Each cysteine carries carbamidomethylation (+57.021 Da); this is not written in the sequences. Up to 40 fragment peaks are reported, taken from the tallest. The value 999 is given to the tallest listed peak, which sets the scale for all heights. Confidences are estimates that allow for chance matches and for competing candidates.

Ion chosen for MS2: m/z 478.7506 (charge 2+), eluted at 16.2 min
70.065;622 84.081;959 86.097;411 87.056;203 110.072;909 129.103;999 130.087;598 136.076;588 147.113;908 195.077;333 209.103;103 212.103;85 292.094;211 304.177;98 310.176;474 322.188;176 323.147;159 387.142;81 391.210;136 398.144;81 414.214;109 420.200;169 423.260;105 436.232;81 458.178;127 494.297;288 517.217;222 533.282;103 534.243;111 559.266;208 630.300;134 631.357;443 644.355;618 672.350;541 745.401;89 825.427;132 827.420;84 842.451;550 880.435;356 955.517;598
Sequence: NPNHAIYK - 99%
Mods: none
Calculated monoisotopic mass: 955.4876 Da
Explained intensity: 75%
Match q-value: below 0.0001
Peak labels: P immonium 70.07, K-NH3 immonium 84.08, L/I immonium 86.10, a1 87.06, H immonium 110.07, y1-H2O 129.10, y1-NH3 130.09, Y immonium 136.08, y1 147.11, b2-NH3 195.08, internal HA 209.10, b2 212.10, y2 310.18, internal HAI 322.19, internal NHA 323.15, internal PNHA 420.20, y3 423.26, internal NHAI 436.23, y4 494.30, b5-NH3 517.22, internal PNHAI 533.28, b5 534.24, b6-NH3 630.30, y5 631.36, y6 745.40, y7-NH3 825.43, y7 842.45

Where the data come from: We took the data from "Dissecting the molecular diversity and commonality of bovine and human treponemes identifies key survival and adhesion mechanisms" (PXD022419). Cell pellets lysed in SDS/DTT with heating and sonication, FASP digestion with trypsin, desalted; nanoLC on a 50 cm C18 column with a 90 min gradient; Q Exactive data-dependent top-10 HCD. Experimental condition: organism: Treponema phagedenis; material: cell pellet. Protein cleavage by trypsin. Mass spectrometer: Q Exactive.